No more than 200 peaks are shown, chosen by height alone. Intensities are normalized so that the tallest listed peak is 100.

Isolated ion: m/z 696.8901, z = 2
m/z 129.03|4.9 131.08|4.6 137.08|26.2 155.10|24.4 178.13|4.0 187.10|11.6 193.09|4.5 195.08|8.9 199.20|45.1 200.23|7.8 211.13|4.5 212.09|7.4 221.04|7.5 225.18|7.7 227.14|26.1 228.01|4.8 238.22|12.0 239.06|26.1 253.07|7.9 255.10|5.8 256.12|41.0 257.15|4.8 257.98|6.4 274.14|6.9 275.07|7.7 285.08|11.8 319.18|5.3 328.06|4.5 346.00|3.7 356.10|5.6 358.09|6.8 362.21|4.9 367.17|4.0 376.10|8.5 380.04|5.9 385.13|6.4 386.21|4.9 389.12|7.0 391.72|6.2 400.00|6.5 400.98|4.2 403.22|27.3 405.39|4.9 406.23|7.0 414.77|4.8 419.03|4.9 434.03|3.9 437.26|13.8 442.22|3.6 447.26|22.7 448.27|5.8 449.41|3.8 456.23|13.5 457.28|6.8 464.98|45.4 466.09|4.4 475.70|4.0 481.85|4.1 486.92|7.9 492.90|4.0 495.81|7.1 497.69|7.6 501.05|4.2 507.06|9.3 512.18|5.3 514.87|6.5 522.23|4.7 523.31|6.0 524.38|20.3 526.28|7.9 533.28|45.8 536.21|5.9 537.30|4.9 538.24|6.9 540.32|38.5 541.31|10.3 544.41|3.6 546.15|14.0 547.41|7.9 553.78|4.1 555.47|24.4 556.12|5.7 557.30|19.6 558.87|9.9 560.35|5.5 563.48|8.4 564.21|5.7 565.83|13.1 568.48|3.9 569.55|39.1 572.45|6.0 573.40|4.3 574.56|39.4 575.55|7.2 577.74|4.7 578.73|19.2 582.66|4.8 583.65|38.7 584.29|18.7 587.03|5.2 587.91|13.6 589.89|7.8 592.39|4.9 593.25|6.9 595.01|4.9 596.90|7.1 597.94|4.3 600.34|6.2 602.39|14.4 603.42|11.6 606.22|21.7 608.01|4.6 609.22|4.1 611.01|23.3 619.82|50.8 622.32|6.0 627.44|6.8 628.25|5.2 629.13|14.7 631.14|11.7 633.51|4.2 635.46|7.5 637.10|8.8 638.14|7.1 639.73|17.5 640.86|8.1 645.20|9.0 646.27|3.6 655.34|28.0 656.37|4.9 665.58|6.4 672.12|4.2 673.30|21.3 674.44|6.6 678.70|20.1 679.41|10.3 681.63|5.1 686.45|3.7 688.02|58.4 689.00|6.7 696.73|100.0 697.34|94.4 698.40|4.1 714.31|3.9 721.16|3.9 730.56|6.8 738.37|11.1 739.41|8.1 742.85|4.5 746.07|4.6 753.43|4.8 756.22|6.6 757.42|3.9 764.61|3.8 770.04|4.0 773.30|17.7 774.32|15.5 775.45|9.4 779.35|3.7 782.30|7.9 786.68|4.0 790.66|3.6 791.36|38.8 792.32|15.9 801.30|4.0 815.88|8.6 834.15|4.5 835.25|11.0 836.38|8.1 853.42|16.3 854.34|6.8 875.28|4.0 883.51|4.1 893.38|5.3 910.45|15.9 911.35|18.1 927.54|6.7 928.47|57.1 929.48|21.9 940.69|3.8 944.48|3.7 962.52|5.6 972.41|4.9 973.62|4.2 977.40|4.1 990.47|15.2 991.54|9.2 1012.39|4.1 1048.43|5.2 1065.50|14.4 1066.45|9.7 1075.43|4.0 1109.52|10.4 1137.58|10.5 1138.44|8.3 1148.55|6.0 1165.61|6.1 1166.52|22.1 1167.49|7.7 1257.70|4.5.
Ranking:
1. LLTHHK[Label:13C(6)15N(2)]DHFTK[Label:13C(6)15N(2)] | 99%
Modifications: a heavy SILAC label on K6 and a heavy SILAC label on K11; Calculated mass: 1391.7645 Da; Explained intensity: 35%; Source protein: T-complex protein 1 subunit beta (CCT2, P78371); Position in protein: 171-181; Order not shown by the fragments: none
Peaks accounted for:
137.08	y1-H2O
155.10	y1
199.20	a2
227.14	b2
256.12	y2
403.22	y3
437.26	a4
447.26	b4-H2O
448.27	b4-H2O 13C
464.98	y7++
522.23	y4-H2O
533.28	y8++
540.32	y4
541.31	y4 13C
602.39	b5
619.82	b10++
655.34	y5
656.37	y5 13C
688.02	precursor-H2O++
738.37	b6
791.36	y6
792.32	y6 13C
853.42	b7
854.34	b7 13C
910.45	y7-H2O
928.47	y7
929.48	y7 13C
990.47	b8
991.54	b8 13C
1065.50	y8
1066.45	y8 13C
1137.58	b9
1138.44	b9 13C
1148.55	y9-H2O
1166.52	y9
1167.49	y9 13C

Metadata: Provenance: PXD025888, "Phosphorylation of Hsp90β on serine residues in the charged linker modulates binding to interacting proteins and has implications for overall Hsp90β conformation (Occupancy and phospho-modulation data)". The analysed material came from Homo sapiens. Instrument: Orbitrap Fusion. Fragment masses are of low resolution, good to about 0.5 m/z.